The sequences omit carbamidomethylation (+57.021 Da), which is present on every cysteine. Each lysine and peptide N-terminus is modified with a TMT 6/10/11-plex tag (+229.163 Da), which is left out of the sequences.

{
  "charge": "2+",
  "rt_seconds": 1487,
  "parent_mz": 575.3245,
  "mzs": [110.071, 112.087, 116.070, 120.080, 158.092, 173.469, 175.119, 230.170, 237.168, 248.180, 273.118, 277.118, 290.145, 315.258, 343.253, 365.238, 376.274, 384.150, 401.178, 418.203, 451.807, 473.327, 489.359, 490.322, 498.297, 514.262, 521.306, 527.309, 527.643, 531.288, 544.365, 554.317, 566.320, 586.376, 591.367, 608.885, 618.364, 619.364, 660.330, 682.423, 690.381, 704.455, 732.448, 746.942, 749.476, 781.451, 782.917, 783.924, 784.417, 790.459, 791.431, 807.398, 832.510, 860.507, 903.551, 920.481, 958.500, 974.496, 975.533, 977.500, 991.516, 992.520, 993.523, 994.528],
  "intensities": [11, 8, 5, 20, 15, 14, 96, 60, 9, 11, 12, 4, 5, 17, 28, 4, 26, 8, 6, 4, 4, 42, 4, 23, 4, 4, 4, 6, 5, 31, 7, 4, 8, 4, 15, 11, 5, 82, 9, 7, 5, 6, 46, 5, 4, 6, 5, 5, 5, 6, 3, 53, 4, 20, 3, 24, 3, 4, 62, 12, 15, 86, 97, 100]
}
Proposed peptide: LFELQDR (leaning, 75%) / IFELQDR (doubtful, 20%)
Mass alone cannot separate the I and L versions.
Observed mass: 1148.634 Da
Peak labels for the first candidate: y1 = 175.119, y2 = 290.145, y3 = 418.203, y4 = 531.288, y5 = 660.330, y6 = 807.398, b1 = 343.253, b2 = 490.322, b3 = 619.364, b4 = 732.448, b5 = 860.507, b6 = 975.533, y1-NH3 = 158.092, y2-NH3 = 273.118, y3-NH3 = 401.178, y4-NH3 = 514.262, b6-NH3 = 958.500, a1 = 315.258, a3 = 591.367, a4 = 704.455, a5 = 832.510, p-H2O²⁺ = 566.320, FE internal = 277.118, imm R-NH3 = 112.087, imm F = 120.080, cleaved tag = 230.170

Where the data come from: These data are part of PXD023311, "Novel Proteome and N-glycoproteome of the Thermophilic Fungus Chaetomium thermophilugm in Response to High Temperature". Organism of origin: Thermochaetoides thermophila. Protease for the digest: trypsin. These are HCD spectra acquired on Q Exactive Plus.